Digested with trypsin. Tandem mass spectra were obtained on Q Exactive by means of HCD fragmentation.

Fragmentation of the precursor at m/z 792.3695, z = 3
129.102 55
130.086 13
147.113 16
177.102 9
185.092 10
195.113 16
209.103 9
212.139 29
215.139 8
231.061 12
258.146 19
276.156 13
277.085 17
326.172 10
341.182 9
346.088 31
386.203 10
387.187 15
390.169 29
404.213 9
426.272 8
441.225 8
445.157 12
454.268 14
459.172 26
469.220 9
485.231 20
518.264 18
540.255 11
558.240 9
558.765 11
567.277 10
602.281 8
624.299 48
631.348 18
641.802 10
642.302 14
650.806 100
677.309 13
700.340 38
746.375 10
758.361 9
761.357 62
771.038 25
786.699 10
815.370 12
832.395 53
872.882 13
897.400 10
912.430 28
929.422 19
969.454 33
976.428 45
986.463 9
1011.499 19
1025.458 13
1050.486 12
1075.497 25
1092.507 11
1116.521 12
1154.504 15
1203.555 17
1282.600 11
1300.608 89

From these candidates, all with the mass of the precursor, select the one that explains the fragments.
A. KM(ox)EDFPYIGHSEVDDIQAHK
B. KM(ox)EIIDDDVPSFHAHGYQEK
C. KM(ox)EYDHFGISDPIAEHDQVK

It's B: KM(ox)EIIDDDVPSFHAHGYQEK. For the b and y ions, the match counts are 2 for A, 25 for B and 2 for C.

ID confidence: almost certain, 99%
Marked peaks: 129.102 -> y1-H2O; 130.086 -> y1-NH3; 147.113 -> y1; 185.092 -> int. PS; 209.103 -> int. HA; 212.139 -> b2-CH4SO; 231.061 -> int. DD; 258.146 -> y2-H2O; 276.156 -> y2; 277.085 -> int. M(ox)E; 341.182 -> b3-CH4SO; 346.088 -> int. DDD; 386.203 -> y3-H2O; 387.187 -> y3-NH3; 390.169 -> int. M(ox)EI; 404.213 -> y3; 445.157 -> int. DDDV; 454.268 -> b4-CH4SO; 459.172 -> int. IDDD; 469.220 -> int. PSFH; 485.231 -> y8++; 518.264 -> b4; 540.255 -> int. PSFHA; 558.765 -> y9++; 567.277 -> y4; 602.281 -> y10++; 624.299 -> y5; 631.348 -> b5; 641.802 -> y11-H2O++; 642.302 -> y11-H2O++ isotope; 650.806 -> y11++; 700.340 -> y12++; 746.375 -> b6; 761.357 -> y6; 771.038 -> parent-CH4SO+++; 786.699 -> parent-NH3+++; 815.370 -> y14++; 832.395 -> y7; 872.882 -> y15++; 912.430 -> b8-CH4SO; 929.422 -> y16++; 969.454 -> y8; 976.428 -> b8; 1011.499 -> b9-CH4SO; 1050.486 -> b18++; 1075.497 -> b9; 1116.521 -> y9; 1203.555 -> y10; 1282.600 -> y11-H2O; 1300.608 -> y11